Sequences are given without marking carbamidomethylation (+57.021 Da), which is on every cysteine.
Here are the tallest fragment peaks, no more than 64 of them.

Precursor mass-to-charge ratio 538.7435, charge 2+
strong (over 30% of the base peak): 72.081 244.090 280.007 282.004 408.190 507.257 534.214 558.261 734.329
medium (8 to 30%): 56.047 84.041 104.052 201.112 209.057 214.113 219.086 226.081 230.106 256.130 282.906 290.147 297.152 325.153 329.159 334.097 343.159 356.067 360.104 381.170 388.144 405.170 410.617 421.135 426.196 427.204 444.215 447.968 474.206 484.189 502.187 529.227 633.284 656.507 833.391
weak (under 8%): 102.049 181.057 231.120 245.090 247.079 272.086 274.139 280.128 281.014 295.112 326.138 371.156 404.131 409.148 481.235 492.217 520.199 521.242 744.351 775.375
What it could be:
1) ENVTVEDDR [99%]
PTMs: none | Formula: C42H69N13O20 | Matched intensity: 39% | Cleavages seen: 6 of 8 | From protein: ABC transporter substrate-binding protein (BM92_19575, M0IQ54) | Protein positions: 180-188 | Observed mass: 1075.472 Da | Order taken from the database: E1-N2, D8-R9
Fragment matches:
290.147 → y2+
405.170 → y3+
534.214 → y4+
633.284 → y5+
734.329 → y6+
833.391 → y7+
244.090 → b2+
343.159 → b3+
444.215 → b4+
388.144 → y3-NH3+
408.190 → y7-H2O++
226.081 → b2-H2O+
325.153 → b3-H2O+
326.138 → b3-NH3+
426.196 → b4-H2O+
360.104 → internal EDD
72.081 → imm(V)

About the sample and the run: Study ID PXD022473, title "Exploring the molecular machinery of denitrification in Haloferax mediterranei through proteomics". The analysed material came from Haloferax mediterranei ATCC 33500. Conditions of this sample: strain: R-4 (ATCC 33500); material: membrane fraction (detergent micelles); genotype: wild type; treatment: anaerobic with 50 mM nitrate (denitrifying); time: 6 days anaerobic incubation; medium: 20% salt water with 0.5% yeast extract; extract: Triton X-100 solubilised membrane proteins; method: reversed-phase peptide LC, positive ESI QTOF, Auto MS/MS. Proteins were subjected to digestion with trypsin. Method used for fragmentation: CID.